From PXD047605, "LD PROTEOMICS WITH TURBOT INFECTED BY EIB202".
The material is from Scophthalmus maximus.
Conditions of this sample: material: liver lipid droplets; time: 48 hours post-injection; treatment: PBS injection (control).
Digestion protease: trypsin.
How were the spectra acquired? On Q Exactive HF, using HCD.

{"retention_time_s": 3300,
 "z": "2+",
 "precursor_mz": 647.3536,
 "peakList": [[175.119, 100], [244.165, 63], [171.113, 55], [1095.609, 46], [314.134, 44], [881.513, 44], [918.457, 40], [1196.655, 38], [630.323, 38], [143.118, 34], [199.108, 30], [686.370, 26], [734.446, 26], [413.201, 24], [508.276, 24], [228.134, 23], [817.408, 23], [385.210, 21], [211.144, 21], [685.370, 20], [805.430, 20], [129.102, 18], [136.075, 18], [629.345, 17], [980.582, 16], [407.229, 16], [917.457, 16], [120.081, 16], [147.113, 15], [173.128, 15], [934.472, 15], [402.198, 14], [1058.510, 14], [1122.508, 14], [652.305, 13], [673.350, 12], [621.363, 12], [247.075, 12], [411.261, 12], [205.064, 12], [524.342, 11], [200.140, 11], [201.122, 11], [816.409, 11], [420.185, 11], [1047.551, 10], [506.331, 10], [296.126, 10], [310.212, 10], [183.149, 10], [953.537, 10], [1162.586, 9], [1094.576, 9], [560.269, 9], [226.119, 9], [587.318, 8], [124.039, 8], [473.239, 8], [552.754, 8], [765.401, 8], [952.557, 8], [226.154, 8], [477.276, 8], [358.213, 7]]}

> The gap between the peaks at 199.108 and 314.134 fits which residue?
The two peaks differ by 115.026; this matches aspartate (D), residue mass 115.027.

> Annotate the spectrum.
{"y1+ +K": 147.11, "y2+ +P": 244.17, "y3+ +Y": 407.23, "y4+ +T": 508.28, "y5+ +I": 621.36, "y6+ +L": 734.45, "y7+ +F": 881.51, "y8+ +V": 980.58, "y9+ +D": 1095.61, "y10+ +T": 1196.66, "b2+ +PT": 199.11, "b3+ +D": 314.13, "b4+ +V": 413.20, "b5+ +F": 560.27, "b6+ +L": 673.35, "y1-H2O+": 129.10, "y2-H2O+": 226.15, "b3-H2O+": 296.13, "a2+": 171.11, "a4+": 385.21, "imm. F": 120.08, "imm. Y": 136.08}

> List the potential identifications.
1. PTDVFLITYPK | very likely

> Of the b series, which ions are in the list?
b2, b3, b4, b5 and b6.

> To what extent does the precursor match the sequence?
The theoretical value, m/z 647.3581, yields a relative error of -6.9 ppm.

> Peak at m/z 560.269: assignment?
m/z 560.269 = b5+; the first 5 residues (PTDVF), charge 1+.

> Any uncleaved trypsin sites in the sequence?
It has none.